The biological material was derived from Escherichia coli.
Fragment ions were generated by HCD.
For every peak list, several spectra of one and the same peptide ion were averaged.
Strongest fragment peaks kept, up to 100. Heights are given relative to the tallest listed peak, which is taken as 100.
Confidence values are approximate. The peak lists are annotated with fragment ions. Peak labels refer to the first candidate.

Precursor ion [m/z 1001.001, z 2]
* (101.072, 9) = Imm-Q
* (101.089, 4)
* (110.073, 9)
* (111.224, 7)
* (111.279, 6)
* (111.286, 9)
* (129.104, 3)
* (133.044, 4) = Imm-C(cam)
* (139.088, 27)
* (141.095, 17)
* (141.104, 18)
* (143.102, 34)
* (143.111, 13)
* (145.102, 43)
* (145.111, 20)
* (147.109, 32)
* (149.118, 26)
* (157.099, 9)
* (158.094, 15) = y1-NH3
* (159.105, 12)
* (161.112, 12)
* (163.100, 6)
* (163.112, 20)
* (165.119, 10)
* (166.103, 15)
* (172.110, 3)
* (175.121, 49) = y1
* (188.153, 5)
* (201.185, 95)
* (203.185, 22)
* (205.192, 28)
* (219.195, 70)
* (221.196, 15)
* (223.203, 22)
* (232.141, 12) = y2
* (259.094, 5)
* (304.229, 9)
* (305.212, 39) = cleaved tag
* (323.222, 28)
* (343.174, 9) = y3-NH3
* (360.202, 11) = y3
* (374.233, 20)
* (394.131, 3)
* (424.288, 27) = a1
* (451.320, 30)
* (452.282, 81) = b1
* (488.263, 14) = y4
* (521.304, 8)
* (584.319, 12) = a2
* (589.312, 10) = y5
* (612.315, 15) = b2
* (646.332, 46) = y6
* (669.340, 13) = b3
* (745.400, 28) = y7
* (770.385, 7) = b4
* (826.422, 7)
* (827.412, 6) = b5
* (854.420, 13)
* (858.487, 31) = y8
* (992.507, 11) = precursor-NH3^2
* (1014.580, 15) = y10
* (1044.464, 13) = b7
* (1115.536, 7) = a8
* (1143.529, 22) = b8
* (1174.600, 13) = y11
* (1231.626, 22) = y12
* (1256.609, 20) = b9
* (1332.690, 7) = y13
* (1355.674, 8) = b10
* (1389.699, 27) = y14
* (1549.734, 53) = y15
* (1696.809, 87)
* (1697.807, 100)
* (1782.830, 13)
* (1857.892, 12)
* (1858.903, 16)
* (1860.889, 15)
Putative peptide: (itraq8)-FC(cam)GTGC(cam)GVLVGTQQGR, 0.99
Formula: C76[13C]7H137N26[15N]O26S2; Monoisotopic mass: 1999.9875 Da; Bond coverage: 15 of 15; Protein: Periplasmic nitrate reductase (napA, P33937); Residues: 48-63; Residues the ladder does not order: none